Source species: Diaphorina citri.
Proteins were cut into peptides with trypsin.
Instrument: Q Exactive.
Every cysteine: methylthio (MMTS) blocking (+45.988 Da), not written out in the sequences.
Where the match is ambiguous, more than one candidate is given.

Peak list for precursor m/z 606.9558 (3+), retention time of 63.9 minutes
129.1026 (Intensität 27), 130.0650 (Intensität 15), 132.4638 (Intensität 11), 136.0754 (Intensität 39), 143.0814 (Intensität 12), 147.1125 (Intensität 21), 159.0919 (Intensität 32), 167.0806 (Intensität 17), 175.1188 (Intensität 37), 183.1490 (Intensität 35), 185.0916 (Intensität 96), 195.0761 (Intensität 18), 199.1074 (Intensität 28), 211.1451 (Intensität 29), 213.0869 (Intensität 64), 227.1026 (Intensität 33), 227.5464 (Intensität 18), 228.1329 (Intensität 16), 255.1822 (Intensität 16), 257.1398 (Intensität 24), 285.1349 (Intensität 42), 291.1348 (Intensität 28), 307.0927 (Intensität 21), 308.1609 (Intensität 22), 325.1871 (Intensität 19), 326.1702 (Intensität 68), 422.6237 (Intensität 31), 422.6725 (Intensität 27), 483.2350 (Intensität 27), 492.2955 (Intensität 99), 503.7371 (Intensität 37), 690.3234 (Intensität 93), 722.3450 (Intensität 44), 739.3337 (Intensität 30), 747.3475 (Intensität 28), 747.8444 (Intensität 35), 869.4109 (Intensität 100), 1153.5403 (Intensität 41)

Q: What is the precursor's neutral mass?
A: Computed: 1817.846 Da. Method: (m/z − 1.00728) × 3.

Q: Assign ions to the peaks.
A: y(1) (175.1188), y(4) (492.2955), y(6) (722.3450), y(7) (869.4109), y(8)^2 (503.7371), y(9) (1153.5403), y(11)^2 (690.3234), y(12)^2 (747.3475), b(2) (213.0869), b(3) (326.1702), b(2)-18 (195.0761), b(3)-18 (308.1609), a(2) (185.0916), int. PL-28 (183.1490), int. PE-28 (199.1074), int. PL (211.1451), int. PE (227.1026), int. LN (228.1329), int. FH-28 (257.1398), int. FH (285.1349), int. PLN (325.1871), y(12)^2 iso1 (747.8444)

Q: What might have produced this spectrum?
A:
1. DPLNPEFHFDN[Deamidated]GIFR (98%)

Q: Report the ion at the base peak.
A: m/z 869.4109 is labelled y(7), which refers to the last 7 residues (FDNGIFR), charge 1+.

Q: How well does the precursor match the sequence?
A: Theoretical m/z = 606.9530, thus error = +4.5 ppm.